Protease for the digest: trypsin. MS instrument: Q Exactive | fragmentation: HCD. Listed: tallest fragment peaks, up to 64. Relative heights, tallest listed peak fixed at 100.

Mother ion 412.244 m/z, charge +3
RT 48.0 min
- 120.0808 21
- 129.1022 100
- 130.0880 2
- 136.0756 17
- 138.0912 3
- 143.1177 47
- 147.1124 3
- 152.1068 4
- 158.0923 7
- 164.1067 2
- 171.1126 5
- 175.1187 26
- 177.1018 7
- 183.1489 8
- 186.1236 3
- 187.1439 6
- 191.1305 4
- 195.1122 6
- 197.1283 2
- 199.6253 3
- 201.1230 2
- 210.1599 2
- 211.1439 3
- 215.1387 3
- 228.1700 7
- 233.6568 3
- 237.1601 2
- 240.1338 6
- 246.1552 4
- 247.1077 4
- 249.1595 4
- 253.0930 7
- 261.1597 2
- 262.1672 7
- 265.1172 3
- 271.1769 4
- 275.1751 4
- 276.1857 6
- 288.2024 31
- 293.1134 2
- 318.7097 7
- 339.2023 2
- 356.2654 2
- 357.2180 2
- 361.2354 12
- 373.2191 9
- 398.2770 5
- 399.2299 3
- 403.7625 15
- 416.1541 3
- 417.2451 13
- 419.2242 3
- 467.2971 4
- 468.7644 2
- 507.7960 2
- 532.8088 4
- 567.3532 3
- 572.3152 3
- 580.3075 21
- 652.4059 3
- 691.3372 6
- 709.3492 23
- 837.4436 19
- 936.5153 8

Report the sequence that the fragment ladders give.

Precursor m/z = 412.244, charge = 3+, neutral mass = 1233.710 Da.

Reading from the C-terminal end, the y series starts at water plus a proton (19.018):
y1 175.1187: +156.1009 = R
y2 288.2024: +113.0837 = L/I
y3 417.2451: +129.0427 = E
y4 580.3075: +163.0624 = Y
y5 709.3492: +129.0417 = E
y6 837.4436: +128.0944 = K
y7 936.5153: +99.0717 = V
Going from the last y ion to the whole peptide (MH+): 298.20 = residues not identified by this step

b series (read from the N-terminus; start 1.007, a proton):
b2 171.1126: +170.1053 = a gap that fits A + V, or G + L/I (order open)
b4 398.2770: +227.1644 = a gap that fits K + V (order open)

Between the cleavages of b 171.1126 and y 936.5153, by the precursor mass: 128.10 = K

What the steps support is [170.1053]KVKEYELR; they leave the rest open. Any L could be I.

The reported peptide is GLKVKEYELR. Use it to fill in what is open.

The gap of 170.1053 is GL, calculated 170.106.
The peptide's calculated mass is 1233.708 Da.

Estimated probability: 99%
Fragment ions:
136.0756  immonium Y
143.1177  a2
158.0923  y1-NH3
171.1126  b2
175.1187  y1
191.1305  b4-NH3(2+)
228.1700  internal KV
265.1172  internal EY-CO
271.1769  y2-NH3
288.2024  y2
293.1134  internal EY
356.2654  internal KVK
398.2770  b4
399.2299  y3-H2O
417.2451  y3
419.2242  y6(2+)
468.7644  y7(2+)
532.8088  y8(2+)
580.3075  y4
691.3372  y5-H2O
709.3492  y5
837.4436  y6
936.5153  y7